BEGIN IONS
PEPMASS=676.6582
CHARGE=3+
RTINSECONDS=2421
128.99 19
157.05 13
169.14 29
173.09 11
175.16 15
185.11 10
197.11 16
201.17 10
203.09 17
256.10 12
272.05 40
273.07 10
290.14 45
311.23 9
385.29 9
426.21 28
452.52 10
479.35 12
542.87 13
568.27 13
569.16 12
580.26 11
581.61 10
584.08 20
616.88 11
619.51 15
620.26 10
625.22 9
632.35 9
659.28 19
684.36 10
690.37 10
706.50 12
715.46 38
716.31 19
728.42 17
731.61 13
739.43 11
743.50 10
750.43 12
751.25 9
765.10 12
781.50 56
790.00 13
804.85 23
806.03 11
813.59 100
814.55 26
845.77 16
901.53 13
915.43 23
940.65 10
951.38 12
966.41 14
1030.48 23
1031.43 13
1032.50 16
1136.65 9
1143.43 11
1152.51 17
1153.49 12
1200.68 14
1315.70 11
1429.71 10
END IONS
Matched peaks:
813.59 → y15++
290.14 → b3
272.05 → b3-H2O
715.46 → y13++
1030.48 → y9
203.09 → b2
175.16 → a2
1200.68 → y11
1031.43 → y9 isotope
542.87 → y15+++
901.53 → y8
765.10 → y14++
706.50 → y13-H2O++
479.35 → y4
580.26 → y5
1315.70 → y12
185.11 → b2-H2O
1429.71 → y13
385.29 → b4-H2O
Putative peptide: SDSLPVNDGLESSFTGM(ox)KK
ID confidence: very strong
Also possible: none in contention
PTMs: oxidation on M17
Explained intensity: 38%
Cleavages seen: 11 of 18
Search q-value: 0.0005
Order not fixed by the main ion series: S1-D2, G9-L10, S12-F14, G16-K19

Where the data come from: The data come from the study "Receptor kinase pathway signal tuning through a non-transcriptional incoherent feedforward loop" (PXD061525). Organism: Arabidopsis thaliana. Sample conditions: treatment: CLE45 peptide; material: roots; dose: 20 nM; time: 3 h treatment; extract: anti-GFP immunoprecipitate, gel lane 15-250 kDa. Enzyme used for proteolysis: trypsin. The data come from Orbitrap Fusion. The fragment scans are low resolution (about ±0.5 m/z).